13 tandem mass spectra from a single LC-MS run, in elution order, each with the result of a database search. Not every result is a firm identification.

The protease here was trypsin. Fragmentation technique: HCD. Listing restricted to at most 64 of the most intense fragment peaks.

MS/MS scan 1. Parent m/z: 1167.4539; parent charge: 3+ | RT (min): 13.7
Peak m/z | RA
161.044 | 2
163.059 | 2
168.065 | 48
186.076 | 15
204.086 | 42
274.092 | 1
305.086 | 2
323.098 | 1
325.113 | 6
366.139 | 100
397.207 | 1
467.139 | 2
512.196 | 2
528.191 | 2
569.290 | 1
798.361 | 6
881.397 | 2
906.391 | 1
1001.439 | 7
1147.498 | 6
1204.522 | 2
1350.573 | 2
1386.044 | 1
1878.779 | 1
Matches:
#1 N[+2701.9833]DTASYK (confidence 0.90)
Formula: C137H222N16O88
Backbone bonds with an ion: 2 of 6
Neutral mass: 3499.340 Da
Stretches of unproven order: N1-D2, T3-A4, S5-K7
Ions assigned: 168.065 ox HexNAc-2H2O, 186.076 ox HexNAc-H2O, 204.086 ox HexNAc, 366.139 ox HexHexNAc, 397.207 y3, 512.196 ox HexHexNAcFuc, 528.191 ox Hex2HexNAc, 569.290 y5, 798.361 Y0, 1001.439 Y1, 1147.498 Y1+Fuc, 1204.522 Y2, 1350.573 Y2+Fuc

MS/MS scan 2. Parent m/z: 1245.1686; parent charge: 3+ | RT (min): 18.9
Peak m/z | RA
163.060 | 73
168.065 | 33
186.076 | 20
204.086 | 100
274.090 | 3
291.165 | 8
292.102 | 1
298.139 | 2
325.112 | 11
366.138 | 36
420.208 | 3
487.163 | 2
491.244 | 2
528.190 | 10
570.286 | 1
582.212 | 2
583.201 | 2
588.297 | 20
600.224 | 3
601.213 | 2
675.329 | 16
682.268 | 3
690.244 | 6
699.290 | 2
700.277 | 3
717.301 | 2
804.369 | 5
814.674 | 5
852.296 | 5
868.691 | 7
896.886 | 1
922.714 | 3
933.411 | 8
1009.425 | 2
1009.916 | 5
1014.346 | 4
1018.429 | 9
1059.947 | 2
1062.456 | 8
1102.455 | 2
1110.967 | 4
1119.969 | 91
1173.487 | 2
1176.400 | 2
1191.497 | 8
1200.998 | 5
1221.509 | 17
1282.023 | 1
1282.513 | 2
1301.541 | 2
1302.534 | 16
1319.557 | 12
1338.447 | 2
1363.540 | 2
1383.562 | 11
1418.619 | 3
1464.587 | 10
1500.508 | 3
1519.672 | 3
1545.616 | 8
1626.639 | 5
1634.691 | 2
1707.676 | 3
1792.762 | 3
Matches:
#1 ENGTDTVQEEEESPAEGSK plus an N-glycan near 1696 Da; its composition is open, taking the precursor as the M+2 isotope peak (confidence 0.90)
Neutral mass: 3732.484 Da
Ions assigned: 168.065 ox HexNAc-2H2O, 186.076 ox HexNAc-H2O, 204.086 ox HexNAc, 291.165 y3, 298.139 int PAE, 366.138 ox HexHexNAc, 420.208 y4, 491.244 y5, 528.190 ox Hex2HexNAc, 570.286 y6-H2O, 588.297 y6, 600.224 b6-H2O, 601.213 b6-NH3, 675.329 y7, 699.290 b7-H2O, 700.277 b7-NH3, 717.301 b7, 804.369 y8, 814.674 Y2 3+, 868.691 Y3 3+, 896.886 y17 2+, 922.714 Y4 3+, 933.411 y9, 1018.429 Y0 2+, 1062.456 y10, 1119.969 Y1 2+, 1173.487 y11-H2O, 1191.497 y11, 1221.509 Y2 2+, 1301.541 y12-H2O, 1302.534 y12-NH3, 1319.557 y12, 1383.562 Y4 2+, 1418.619 y13, 1464.587 Y5 2+, 1519.672 y14, 1545.616 b14, 1634.691 y15, 1792.762 y17

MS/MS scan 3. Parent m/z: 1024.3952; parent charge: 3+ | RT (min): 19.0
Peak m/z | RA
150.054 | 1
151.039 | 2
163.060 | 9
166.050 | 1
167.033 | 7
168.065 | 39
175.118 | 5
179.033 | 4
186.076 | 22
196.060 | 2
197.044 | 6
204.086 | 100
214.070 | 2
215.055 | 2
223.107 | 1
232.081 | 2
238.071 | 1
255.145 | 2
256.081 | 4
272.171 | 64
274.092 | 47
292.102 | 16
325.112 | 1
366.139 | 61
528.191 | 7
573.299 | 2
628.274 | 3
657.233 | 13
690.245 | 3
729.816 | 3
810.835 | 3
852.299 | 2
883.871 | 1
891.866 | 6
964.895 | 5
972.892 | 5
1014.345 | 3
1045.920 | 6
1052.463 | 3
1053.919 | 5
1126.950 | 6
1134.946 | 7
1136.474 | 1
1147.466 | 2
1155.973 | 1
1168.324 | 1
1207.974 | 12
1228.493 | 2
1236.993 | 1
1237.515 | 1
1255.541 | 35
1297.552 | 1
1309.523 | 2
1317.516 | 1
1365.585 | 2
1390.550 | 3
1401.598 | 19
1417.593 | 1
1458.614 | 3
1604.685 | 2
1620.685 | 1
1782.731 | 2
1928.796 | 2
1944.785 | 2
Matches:
#1 SYN[+2018.7084]DSVDPR (confidence 0.90)
Formula: C120H191N17O75
Backbone bonds with an ion: 3 of 8
Neutral mass: 3070.164 Da
Stretches of unproven order: S1-D4, S5-D7
Ions assigned: 168.065 ox HexNAc-2H2O, 175.118 y1, 186.076 ox HexNAc-H2O, 204.086 ox HexNAc, 223.107 a2, 255.145 y2-NH3, 272.171 y2, 274.092 ox NeuAc-H2O, 292.102 ox NeuAc, 366.139 ox HexHexNAc, 528.191 ox Hex2HexNAc, 573.299 y5, 628.274 Y1 2+, 657.233 ox HexHexNAcNeuAc, 729.816 Y2 2+, 810.835 Y3 2+, 891.866 Y4 2+, 972.892 Y5 2+, 1052.463 Y0, 1255.541 Y1, 1401.598 Y1+Fuc, 1458.614 Y2, 1604.685 Y2+Fuc, 1620.685 Y3, 1782.731 Y4, 1944.785 Y5

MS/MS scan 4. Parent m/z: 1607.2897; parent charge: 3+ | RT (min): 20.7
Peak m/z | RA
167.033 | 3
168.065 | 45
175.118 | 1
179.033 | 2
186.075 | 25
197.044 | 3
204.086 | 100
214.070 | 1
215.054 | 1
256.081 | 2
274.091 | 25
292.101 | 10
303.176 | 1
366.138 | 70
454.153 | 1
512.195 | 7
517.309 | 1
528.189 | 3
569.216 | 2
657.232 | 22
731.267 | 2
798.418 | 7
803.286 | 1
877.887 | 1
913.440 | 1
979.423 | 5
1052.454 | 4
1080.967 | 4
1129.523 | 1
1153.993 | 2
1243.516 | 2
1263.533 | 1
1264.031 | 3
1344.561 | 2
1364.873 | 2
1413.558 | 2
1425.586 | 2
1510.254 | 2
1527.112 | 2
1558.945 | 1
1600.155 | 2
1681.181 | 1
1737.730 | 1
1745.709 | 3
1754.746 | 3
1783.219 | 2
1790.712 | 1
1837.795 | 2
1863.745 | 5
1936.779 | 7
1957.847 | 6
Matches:
#1 GYYNQSEDGSHTLQR, glycosylated (about 3065 Da of glycan, composition uncertain) (confidence 0.90)
Neutral mass: 4818.847 Da
Ions assigned: 168.065 ox HexNAc-2H2O, 175.118 y1, 186.075 ox HexNAc-H2O, 204.086 ox HexNAc, 274.091 ox NeuAc-H2O, 292.101 ox NeuAc, 303.176 y2, 366.138 ox HexHexNAc, 512.195 ox HexHexNAcFuc, 517.309 y4, 528.189 ox Hex2HexNAc, 657.232 ox HexHexNAcNeuAc, 798.418 y7, 877.887 Y0 2+, 913.440 y8, 979.423 Y1 2+, 1052.454 Y1+Fuc 2+, 1080.967 Y2 2+, 1129.523 y10, 1153.993 Y2+Fuc 2+, 1754.746 Y0, 1957.847 Y1

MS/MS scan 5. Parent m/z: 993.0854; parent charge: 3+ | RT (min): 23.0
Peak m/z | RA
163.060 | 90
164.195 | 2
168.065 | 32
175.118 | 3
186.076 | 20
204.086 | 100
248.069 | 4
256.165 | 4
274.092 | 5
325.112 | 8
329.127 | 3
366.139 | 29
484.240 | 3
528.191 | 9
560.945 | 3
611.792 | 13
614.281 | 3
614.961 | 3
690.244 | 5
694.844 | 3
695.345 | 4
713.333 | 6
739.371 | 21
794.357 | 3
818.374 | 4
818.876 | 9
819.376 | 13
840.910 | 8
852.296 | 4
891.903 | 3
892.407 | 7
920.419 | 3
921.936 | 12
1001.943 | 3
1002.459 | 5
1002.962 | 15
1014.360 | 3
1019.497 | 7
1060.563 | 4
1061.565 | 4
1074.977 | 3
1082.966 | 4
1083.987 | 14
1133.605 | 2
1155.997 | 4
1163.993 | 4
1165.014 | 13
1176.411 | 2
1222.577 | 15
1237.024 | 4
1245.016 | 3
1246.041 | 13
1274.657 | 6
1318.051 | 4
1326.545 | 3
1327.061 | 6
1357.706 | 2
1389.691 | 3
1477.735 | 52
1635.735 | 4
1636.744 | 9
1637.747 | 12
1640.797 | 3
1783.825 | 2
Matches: no reliable match
Neutral mass: 2976.234 Da

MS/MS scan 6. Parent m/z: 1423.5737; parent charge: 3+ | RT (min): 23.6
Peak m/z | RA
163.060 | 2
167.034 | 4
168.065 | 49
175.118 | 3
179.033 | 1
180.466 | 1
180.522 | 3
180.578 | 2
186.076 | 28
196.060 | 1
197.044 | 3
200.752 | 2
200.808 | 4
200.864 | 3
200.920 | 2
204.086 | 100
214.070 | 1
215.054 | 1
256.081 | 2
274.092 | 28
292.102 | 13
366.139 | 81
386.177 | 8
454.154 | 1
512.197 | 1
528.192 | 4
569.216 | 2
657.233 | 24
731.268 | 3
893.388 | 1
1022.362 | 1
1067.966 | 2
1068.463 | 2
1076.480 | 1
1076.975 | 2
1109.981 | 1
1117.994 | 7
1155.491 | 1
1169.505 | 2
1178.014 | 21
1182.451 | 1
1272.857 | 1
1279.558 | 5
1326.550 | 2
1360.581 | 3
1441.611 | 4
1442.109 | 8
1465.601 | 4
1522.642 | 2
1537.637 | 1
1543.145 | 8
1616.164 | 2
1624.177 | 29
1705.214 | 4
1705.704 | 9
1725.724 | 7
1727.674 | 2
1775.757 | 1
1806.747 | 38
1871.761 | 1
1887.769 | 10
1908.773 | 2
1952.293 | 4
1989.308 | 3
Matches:
#1 RNDAGSYEC[+57.0215]EIQNPASANR with an N-glycan of about 2117 Da, composition not settled (confidence 0.90)
Neutral mass: 4267.699 Da
Ions assigned: 168.065 ox HexNAc-2H2O, 175.118 y1, 186.076 ox HexNAc-H2O, 204.086 ox HexNAc, 274.092 ox NeuAc-H2O, 292.102 ox NeuAc, 366.139 ox HexHexNAc, 386.177 b3, 528.192 ox Hex2HexNAc, 657.233 ox HexHexNAcNeuAc, 893.388 b8, 1076.480 Y0 2+, 1076.975 Y0 2+ M+1, 1178.014 Y1 2+, 1182.451 b10, 1279.558 Y2 2+, 1360.581 Y3 2+, 1441.611 Y4 2+, 1442.109 Y4 2+ M+1, 1522.642 Y5 2+, 1537.637 b13, 1705.704 b15, 1775.757 b16-NH3

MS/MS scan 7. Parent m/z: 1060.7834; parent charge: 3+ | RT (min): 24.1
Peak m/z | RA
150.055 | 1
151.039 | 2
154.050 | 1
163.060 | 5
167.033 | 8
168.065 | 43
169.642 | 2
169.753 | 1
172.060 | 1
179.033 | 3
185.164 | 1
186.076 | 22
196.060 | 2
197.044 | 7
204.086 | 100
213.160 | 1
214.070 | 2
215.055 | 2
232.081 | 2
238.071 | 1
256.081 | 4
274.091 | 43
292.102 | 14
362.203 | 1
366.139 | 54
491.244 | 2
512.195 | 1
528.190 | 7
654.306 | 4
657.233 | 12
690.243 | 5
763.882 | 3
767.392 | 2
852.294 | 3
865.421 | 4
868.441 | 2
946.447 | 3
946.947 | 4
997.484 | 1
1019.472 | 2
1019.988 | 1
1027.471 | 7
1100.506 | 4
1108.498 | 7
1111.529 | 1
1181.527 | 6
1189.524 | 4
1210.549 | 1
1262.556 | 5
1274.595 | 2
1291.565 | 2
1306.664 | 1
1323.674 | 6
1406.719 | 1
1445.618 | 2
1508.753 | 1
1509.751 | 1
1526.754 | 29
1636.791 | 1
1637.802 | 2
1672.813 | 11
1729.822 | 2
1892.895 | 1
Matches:
#1 IVN[+1856.6556]ETLYENTK (confidence 0.90)
Formula: C129H210N18O73
Backbone bonds with an ion: 7 of 10
Neutral mass: 3179.328 Da
Stretches of unproven order: I1-V2, N9-K11
Ions assigned: 168.065 ox HexNAc-2H2O, 185.164 a2, 186.076 ox HexNAc-H2O, 204.086 ox HexNAc, 213.160 b2, 274.091 ox NeuAc-H2O, 292.102 ox NeuAc, 362.203 y3, 366.139 ox HexHexNAc, 491.244 y4, 512.195 ox HexHexNAcFuc, 528.190 ox Hex2HexNAc, 654.306 y5, 657.233 ox HexHexNAcNeuAc, 763.882 Y1 2+, 767.392 y6, 865.421 Y2 2+, 868.441 y7, 946.447 Y3 2+, 946.947 Y3 2+ M+1, 997.484 y8, 1027.471 Y4 2+, 1108.498 Y5 2+, 1111.529 y9, 1323.674 Y0, 1526.754 Y1, 1672.813 Y1+Fuc, 1729.822 Y2

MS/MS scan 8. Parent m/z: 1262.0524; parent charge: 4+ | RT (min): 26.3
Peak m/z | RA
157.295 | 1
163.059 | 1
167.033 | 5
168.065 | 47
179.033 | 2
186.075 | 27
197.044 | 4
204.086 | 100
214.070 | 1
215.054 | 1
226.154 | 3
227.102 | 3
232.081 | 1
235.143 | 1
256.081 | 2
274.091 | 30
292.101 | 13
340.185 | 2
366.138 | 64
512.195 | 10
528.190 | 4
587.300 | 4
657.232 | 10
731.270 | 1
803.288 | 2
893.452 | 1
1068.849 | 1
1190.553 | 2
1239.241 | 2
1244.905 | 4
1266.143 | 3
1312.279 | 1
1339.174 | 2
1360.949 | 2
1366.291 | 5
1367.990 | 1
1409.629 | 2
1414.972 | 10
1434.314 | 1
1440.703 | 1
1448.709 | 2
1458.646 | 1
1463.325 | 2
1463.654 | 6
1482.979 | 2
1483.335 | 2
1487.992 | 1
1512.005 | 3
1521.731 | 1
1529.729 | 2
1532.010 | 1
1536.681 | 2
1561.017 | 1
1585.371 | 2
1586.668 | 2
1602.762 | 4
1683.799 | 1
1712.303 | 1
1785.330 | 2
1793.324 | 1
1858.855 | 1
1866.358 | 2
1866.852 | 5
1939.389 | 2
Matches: unknown
Neutral mass: 5044.180 Da

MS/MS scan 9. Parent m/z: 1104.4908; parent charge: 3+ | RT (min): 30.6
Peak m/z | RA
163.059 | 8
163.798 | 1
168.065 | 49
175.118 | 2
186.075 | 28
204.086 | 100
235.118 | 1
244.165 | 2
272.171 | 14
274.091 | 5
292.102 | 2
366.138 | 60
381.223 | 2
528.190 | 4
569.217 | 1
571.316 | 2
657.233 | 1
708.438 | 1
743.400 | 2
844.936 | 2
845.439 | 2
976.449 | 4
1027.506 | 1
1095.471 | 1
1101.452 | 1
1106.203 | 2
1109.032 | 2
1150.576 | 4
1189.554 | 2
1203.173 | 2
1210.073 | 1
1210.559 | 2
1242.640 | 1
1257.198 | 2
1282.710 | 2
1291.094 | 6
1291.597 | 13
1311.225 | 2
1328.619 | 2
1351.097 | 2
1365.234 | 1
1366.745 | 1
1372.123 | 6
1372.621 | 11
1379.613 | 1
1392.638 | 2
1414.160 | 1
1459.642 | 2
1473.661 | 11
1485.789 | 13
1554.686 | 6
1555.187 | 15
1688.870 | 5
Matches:
#1 AEFNITLIHPK, glycosylated (about 2029 Da of glycan, composition uncertain) (confidence 0.90)
Neutral mass: 3310.451 Da
Ions assigned: 168.065 ox HexNAc-2H2O, 186.075 ox HexNAc-H2O, 204.086 ox HexNAc, 235.118 int HP, 244.165 y2, 366.138 ox HexHexNAc, 381.223 y3, 528.190 ox Hex2HexNAc, 708.438 y6, 743.400 Y1 2+, 844.936 Y2 2+, 845.439 Y2 2+ M+1, 1282.710 Y0, 1485.789 Y1, 1688.870 Y2

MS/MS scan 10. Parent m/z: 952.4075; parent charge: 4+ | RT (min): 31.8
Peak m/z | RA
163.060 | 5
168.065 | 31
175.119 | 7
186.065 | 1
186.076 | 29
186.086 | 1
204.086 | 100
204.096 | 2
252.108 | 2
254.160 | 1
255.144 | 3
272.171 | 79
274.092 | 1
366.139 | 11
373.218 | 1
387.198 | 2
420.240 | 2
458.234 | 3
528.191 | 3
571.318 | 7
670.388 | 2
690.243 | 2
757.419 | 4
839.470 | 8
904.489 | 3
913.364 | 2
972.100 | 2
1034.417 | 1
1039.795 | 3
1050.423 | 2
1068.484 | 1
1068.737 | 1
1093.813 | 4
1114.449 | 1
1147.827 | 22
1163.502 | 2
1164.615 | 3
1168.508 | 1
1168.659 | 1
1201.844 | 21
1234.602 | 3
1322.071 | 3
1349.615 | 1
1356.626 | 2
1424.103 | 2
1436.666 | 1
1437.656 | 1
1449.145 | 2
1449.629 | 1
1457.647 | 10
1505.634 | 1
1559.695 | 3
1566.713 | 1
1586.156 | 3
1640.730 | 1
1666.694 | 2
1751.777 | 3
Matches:
#1 HNN[+1095.3966]DTQHIWESDSNEFSVIADPR (confidence 0.90)
Formula: C157H236N38O72
Backbone bonds with an ion: 12 of 22
Neutral mass: 3805.601 Da
Stretches of unproven order: H1-N2, N3-I8, W9-E10, S11-D12, S13-E15
Ions assigned: 168.065 ox HexNAc-2H2O, 175.119 y1, 186.076 ox HexNAc-H2O, 204.086 ox HexNAc, 252.108 b2, 254.160 y2-H2O, 255.144 y2-NH3, 272.171 y2, 366.139 ox HexHexNAc, 387.198 y3, 458.234 y4, 528.191 ox Hex2HexNAc, 571.318 y5, 670.388 y6, 757.419 y7, 904.489 y8, 972.100 Y1 3+, 1039.795 Y2 3+, 1093.813 Y3 3+, 1147.827 Y4 3+, 1201.844 Y5 3+, 1234.602 y11, 1436.666 y13, 1457.647 Y1 2+, 1751.777 y15

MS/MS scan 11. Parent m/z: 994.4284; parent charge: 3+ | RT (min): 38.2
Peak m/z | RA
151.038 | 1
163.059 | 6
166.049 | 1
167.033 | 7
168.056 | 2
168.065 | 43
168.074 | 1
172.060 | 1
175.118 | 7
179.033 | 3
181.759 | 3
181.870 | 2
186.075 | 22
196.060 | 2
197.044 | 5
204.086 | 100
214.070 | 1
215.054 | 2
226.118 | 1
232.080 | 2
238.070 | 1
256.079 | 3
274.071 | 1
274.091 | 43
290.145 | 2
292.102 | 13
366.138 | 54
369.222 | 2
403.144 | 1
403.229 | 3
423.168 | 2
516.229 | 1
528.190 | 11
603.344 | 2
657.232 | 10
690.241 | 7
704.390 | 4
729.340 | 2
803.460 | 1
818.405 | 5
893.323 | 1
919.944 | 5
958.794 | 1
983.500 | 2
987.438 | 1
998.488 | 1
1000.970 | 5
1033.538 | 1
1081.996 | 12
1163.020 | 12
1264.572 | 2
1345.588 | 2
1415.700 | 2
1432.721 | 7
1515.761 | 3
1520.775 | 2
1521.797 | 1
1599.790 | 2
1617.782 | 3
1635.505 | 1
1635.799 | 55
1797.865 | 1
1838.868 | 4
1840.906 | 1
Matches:
#1 DTGELN[+1548.5448]VTSILDR (confidence 0.90)
Formula: C118H197N21O67
Backbone bonds with an ion: 8 of 12
Neutral mass: 2980.263 Da
Stretches of unproven order: D1-E4, S9-I10
Ions assigned: 168.065 ox HexNAc-2H2O, 175.118 y1, 186.075 ox HexNAc-H2O, 204.086 ox HexNAc, 274.091 ox NeuAc-H2O, 290.145 y2, 292.102 ox NeuAc, 366.138 ox HexHexNAc, 403.144 b4, 403.229 y3, 516.229 b5, 528.190 ox Hex2HexNAc, 603.344 y5, 657.232 ox HexHexNAcNeuAc, 704.390 y6, 729.340 b7, 803.460 y7, 818.405 Y1 2+, 919.944 Y2 2+, 1000.970 Y3 2+, 1081.996 Y4 2+, 1163.020 Y5 2+, 1432.721 Y0, 1635.799 Y1, 1838.868 Y2

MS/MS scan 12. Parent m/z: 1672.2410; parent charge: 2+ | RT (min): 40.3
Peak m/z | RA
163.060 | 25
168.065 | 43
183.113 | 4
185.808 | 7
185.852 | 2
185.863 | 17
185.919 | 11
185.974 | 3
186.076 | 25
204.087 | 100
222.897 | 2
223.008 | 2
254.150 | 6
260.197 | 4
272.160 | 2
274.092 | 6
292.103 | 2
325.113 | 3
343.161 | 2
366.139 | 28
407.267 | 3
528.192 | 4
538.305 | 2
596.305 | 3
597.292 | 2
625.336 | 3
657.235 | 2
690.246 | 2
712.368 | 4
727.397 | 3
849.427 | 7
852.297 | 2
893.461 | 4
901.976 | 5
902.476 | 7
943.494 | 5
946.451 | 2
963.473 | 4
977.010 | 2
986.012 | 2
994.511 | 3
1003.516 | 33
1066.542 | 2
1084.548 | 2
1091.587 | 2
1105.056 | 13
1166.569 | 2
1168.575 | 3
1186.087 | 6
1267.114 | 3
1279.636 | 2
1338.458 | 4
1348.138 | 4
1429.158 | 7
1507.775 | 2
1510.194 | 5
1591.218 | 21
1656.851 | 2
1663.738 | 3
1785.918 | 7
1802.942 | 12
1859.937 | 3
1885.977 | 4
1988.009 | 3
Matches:
#1 LSALDNLLN[+1540.5285]HSSMFLK (confidence 0.90)
Formula: C138H227N23O69S
Backbone bonds with an ion: 10 of 15
Neutral mass: 3342.467 Da
Stretches of unproven order: L1-A3, L4-L7
Ions assigned: 168.065 ox HexNAc-2H2O, 183.113 b2-H2O, 186.076 ox HexNAc-H2O, 204.087 ox HexNAc, 254.150 b3-H2O, 260.197 y2, 272.160 b3, 343.161 int LDN, 366.139 ox HexHexNAc, 407.267 y3, 528.192 ox Hex2HexNAc, 538.305 y4, 596.305 b6-H2O, 597.292 b6-NH3, 625.336 y5, 712.368 y6, 727.397 b7, 849.427 y7, 901.976 Y0 2+, 902.476 Y0 2+ M+1, 946.451 y8-NH3, 963.473 y8, 1003.516 Y1 2+, 1091.587 b10, 1105.056 Y2 2+, 1186.087 Y3 2+, 1267.114 Y4 2+, 1348.138 Y5 2+, 1656.851 b15, 1802.942 Y0

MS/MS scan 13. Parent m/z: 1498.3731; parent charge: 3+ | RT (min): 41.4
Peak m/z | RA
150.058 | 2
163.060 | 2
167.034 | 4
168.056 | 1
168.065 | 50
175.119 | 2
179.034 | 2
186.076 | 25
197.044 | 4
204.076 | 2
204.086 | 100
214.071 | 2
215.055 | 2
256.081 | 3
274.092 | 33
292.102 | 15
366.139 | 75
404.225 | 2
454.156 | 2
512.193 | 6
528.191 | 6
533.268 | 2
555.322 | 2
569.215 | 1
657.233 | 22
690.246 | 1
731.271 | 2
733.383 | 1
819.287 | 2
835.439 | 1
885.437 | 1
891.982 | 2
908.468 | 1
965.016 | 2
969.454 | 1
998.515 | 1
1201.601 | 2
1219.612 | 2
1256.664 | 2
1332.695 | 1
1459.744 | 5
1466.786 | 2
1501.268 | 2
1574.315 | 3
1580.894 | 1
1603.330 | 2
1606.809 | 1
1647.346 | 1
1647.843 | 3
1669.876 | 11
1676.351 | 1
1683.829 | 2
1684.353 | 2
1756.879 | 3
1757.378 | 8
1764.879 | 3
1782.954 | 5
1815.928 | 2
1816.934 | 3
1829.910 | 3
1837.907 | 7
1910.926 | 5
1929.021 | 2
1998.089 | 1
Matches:
#1 EANLTSSVTILPLPLQNATVEAGTR and an N-glycan of composition HexNAc4Hex4Fuc1NeuAc1 (+1897.682 Da), position not fixed by the fragments (confidence 0.90)
Neutral mass: 4492.097 Da
Ions assigned: 168.065 ox HexNAc-2H2O, 175.119 y1, 186.076 ox HexNAc-H2O, 204.086 ox HexNAc, 274.092 ox NeuAc-H2O, 292.102 ox NeuAc, 366.139 ox HexHexNAc, 404.225 y4, 512.193 ox HexHexNAcFuc, 528.191 ox Hex2HexNAc, 533.268 y5, 657.233 ox HexHexNAcNeuAc, 733.383 y7, 885.437 b9-H2O, 998.515 b10-H2O, 1256.664 y12, 1466.786 y14, 1501.268 Y2 2+, 1574.315 Y2+Fuc 2+